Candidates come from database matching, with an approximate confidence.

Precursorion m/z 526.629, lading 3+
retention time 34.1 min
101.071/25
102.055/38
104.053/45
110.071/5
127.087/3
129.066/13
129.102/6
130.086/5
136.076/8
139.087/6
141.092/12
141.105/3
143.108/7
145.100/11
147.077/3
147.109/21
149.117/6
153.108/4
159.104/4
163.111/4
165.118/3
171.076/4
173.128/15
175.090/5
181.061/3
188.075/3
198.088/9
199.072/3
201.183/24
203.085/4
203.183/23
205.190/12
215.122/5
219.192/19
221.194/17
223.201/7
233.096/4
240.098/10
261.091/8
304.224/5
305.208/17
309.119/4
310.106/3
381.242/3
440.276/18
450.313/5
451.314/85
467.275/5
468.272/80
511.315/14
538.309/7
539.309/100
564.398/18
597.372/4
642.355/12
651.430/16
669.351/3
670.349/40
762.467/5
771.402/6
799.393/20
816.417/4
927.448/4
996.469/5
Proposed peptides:
1) [iTRAQ8plex]-YAMEQSIK[iTRAQ8plex]: secure, 99%
Modifications: an iTRAQ 8-plex tag on the N-terminus and an iTRAQ 8-plex tag on K8
Formula: C56[13C]14H116N16[15N]2O20S
Monoisotopic mass: 1576.8744 Da
Intensity explained: 64%
Bond coverage: 7 of 7
Measured neutral mass: 1576.865 Da
Residues whose order the peaks leave open: none
Interpreted peaks: 101.071 = imm(Q), 102.055 = imm(E), 104.053 = imm(M), 136.076 = imm(Y), 175.090 = internal AM-CO, 203.085 = internal AM, 233.096 = internal ME-CO, 261.091 = internal ME, 305.208 = tag ion, 381.242 = y4-H2O^2, 440.276 = a1, 451.314 = y1, 468.272 = b1, 511.315 = a2, 539.309 = b2, 564.398 = y2, 642.355 = a3, 651.430 = y3, 670.349 = b3, 762.467 = y4-NH3, 799.393 = b4, 927.448 = b5, 996.469 = b6-H2O

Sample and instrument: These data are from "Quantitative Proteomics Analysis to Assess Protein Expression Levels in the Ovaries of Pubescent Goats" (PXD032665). The specimen is from Capra hircus. Sample details: strain: Anhui white goat; material: ovary; itraq mix: prepubertal and pubertal ovaries. enzyme=trypsin. Measured on Q Exactive HF.